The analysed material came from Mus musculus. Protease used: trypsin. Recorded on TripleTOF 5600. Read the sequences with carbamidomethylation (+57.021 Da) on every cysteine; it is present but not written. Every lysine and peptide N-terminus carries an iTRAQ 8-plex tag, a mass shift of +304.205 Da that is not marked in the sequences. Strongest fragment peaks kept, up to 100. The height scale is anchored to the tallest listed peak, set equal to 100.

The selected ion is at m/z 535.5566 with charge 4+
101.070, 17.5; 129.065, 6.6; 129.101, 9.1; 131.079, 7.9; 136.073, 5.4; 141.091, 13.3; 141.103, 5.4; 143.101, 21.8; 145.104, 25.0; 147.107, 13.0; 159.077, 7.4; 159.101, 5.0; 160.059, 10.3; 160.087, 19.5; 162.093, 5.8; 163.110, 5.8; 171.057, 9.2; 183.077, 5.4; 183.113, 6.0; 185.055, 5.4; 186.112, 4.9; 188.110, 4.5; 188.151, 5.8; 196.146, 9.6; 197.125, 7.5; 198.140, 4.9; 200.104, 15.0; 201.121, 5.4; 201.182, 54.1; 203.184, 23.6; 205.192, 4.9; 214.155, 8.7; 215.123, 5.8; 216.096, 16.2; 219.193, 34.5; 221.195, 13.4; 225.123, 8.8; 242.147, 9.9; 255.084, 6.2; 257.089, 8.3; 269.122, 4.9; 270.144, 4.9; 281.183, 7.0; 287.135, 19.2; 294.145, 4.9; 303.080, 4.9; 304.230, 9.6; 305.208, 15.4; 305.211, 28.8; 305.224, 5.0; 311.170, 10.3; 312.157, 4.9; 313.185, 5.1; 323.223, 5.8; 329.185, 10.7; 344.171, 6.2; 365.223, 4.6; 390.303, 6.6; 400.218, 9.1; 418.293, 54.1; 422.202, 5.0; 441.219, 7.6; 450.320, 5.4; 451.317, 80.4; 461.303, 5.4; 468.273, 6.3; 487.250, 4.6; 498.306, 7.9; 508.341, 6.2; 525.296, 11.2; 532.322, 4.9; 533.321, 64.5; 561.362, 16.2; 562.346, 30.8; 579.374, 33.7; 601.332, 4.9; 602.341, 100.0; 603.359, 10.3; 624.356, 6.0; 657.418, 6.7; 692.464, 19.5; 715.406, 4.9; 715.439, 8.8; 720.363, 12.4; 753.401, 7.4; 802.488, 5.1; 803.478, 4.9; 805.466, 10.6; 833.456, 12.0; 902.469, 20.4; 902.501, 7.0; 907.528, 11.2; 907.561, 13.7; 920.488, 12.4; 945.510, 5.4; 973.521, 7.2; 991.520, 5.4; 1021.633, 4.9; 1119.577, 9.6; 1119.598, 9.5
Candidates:
1) VEDEQTLSLQLQK | 0.90
PTMs: only the fixed ones; Molecular formula: C79[13C]14H159N23[15N]2O31; Calculated mass: 2138.2044 Da; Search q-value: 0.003; Source protein: Myosin-3 (Myh3, P13541); Organism: Mus musculus; Observed mass: 2138.197 Da
Interpreted peaks: y1 451.317 | b2 533.321 | y2 579.374 | y2-17 562.346 | tag ion 305.211 | y3 692.464 | immonium Q 101.070 | y2-18 561.362 | b7 1119.577